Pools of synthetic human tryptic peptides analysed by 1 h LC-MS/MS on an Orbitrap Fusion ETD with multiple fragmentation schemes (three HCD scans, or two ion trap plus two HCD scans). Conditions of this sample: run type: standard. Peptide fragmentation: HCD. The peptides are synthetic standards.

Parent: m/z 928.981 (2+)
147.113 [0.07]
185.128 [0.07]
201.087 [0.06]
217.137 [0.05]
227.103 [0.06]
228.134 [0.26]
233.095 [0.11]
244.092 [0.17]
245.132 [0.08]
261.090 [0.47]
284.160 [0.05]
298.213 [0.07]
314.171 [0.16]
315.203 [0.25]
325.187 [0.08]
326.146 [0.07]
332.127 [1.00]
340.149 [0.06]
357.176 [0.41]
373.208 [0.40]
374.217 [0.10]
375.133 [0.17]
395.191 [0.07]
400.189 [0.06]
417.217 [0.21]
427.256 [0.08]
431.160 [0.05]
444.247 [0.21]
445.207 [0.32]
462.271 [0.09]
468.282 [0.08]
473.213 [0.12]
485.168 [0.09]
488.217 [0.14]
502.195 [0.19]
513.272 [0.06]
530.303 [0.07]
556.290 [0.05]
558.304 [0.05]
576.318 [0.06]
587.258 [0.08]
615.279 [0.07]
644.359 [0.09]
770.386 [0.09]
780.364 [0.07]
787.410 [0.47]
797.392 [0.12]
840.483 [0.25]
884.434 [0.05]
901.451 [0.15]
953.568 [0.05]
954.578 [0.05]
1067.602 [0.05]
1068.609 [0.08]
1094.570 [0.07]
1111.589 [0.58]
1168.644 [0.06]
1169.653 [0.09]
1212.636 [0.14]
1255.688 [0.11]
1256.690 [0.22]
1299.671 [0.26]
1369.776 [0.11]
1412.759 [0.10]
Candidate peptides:
1. MEALLSTPINPNNFPAK | secure, 99%
Chemical formula: C83H133N21O25S; Calculated monoisotopic mass: 1855.9502 Da; Intensity explained: 54%; Bonds covered: 12 of 16
Ion assignments: {"y1": 147.113, "y3": 315.203, "y4": 462.271, "y5": 576.318, "y7": 787.410, "y8": 901.451, "y10": 1111.589, "y11": 1212.636, "y12": 1299.671, "y13": 1412.759, "b2": 261.090, "b3": 332.127, "b4": 445.207, "y7-17": 770.386, "y8-17": 884.434, "y10-17": 1094.570, "a2": 233.095, "a4": 417.217, "int(AL)": 185.128, "int(EA)": 201.087, "int(ALL)": 298.213, "int(EAL)": 314.171, "int(PIN)": 325.187, "int(NPN)": 326.146, "int(EALL)": 427.256, "int(PNNF)": 473.213}
Further peaks fit a co-eluting peptide: INEMLSTNLPVSLAPEK (2+), giving b2 228.134, b3 357.176, y3 373.208, y4 444.247, b4 488.217, y6 644.359, y8 840.483, y9 953.568, y10 1067.602, y12 1255.688